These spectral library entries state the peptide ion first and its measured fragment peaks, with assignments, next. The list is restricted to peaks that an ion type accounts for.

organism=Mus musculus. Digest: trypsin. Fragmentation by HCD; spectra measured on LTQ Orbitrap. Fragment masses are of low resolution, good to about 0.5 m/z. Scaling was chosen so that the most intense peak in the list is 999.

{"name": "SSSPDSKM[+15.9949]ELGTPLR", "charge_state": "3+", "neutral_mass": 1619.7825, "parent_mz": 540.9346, "mass": [147.1, 157.1, 175.1, 193.2, 244.1, 385.3, 386.3, 454.0, 486.3, 525.4, 543.3, 544.3, 565.4, 574.3, 631.9, 656.4, 680.3, 714.9, 723.8, 767.6, 785.5, 932.6, 965.3], "intensity": [323, 362, 439, 89, 423, 470, 93, 375, 204, 96, 999, 244, 96, 142, 197, 161, 639, 87, 281, 85, 127, 117, 62], "annotation": ["a2", "y1-H2O or b2-H2O", "y1 or b2", "y3++", "b3-H2O or y4++", "y3", "y3 13C", "y12+++", "y4", "y5-H2O", "y5", "y5 13C", "y10-H2O++", "y10++", "y11++", "y6", "y12++", "b14-H2O++ or y13-H2O++", "y13++ or b14++", "y14++", "y7", "y8", "b9"]}
P(correct): 0.99

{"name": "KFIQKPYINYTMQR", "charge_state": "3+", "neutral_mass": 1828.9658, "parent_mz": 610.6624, "mass": [259.2, 389.3, 390.2, 434.3, 463.3, 519.3, 535.3, 536.3, 593.3, 657.3, 698.4, 812.4, 813.4, 851.5, 925.5, 926.4, 1185.6, 1186.6], "intensity": [213, 470, 159, 189, 179, 167, 574, 159, 297, 238, 443, 681, 324, 202, 304, 140, 999, 648], "annotation": ["b2-NH3 or b4++", "b3", "b3 13C", "y3", "y7++", "y12+++", "y4", "y4 13C", "y9++", "y10++", "y5", "y6", "y6 13C", "y13++", "y7", "y7 13C", "y9", "y9 13C"]}
P(correct): 0.99

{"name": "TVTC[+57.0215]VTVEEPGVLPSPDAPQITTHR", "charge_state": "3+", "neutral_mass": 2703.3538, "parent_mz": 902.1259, "mass": [173.1, 175.1, 183.1, 201.1, 284.1, 302.2, 312.1, 413.2, 426.9, 444.2, 462.3, 514.2, 543.3, 544.3, 561.3, 568.3, 644.3, 660.4, 843.5, 852.5, 853.5, 923.6, 924.4, 1072.6, 1135.6, 1136.6, 1222.7, 1319.7, 1320.7, 1432.7, 1685.8, 1686.9], "intensity": [353, 66, 61, 277, 142, 64, 58, 70, 73, 191, 131, 101, 65, 72, 105, 132, 74, 206, 160, 299, 72, 184, 65, 78, 203, 155, 140, 999, 592, 176, 89, 65], "annotation": ["a2", "y1", "b2-H2O", "b2", "b3-H2O", "b3", "y2", "y3", "y7++", "b4-H2O", "b4", "y4", "b5-H2O", "b5-NH3", "b5", "y10++", "b6-H2O", "y12++", "y16++", "y7", "y7 13C", "y8", "y8 13C", "y20++", "y10", "y10 13C", "y11", "y12", "y12 13C", "y13", "y16", "y16 13C"]}
P(correct): 0.99

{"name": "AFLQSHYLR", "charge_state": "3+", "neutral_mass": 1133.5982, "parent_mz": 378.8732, "mass": [110.1, 120.1, 136.2, 157.1, 175.2, 191.1, 219.1, 288.2, 338.3, 402.3, 451.2, 458.7, 588.3, 675.4, 676.5, 803.4, 804.6], "intensity": [138, 999, 83, 65, 245, 486, 75, 128, 97, 81, 209, 80, 119, 525, 166, 198, 67], "annotation": ["imm(H)", "imm(F)", "imm(Y)", "y1-H2O", "y1", "a2", "b2", "y2", "y5++", "y6++", "y3", "y7++", "y4", "y5", "y5 13C", "y6", "y6 13C"]}
P(correct): 0.99

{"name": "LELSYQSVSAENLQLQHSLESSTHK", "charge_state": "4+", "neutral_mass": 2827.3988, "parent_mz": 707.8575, "mass": [147.1, 215.2, 243.2, 284.2, 443.2, 559.2, 697.9, 754.3, 803.3, 811.4, 955.1, 1005.6, 1025.6, 1048.5], "intensity": [410, 559, 774, 303, 292, 375, 425, 278, 478, 526, 999, 312, 403, 380], "annotation": ["y1", "a2", "b2", "y2", "b4", "y5", "y12++", "y13++", "b7-H2O", "y14++", "y17++", "b18-H2O++", "y9", "y19++"]}
P(correct): 0.99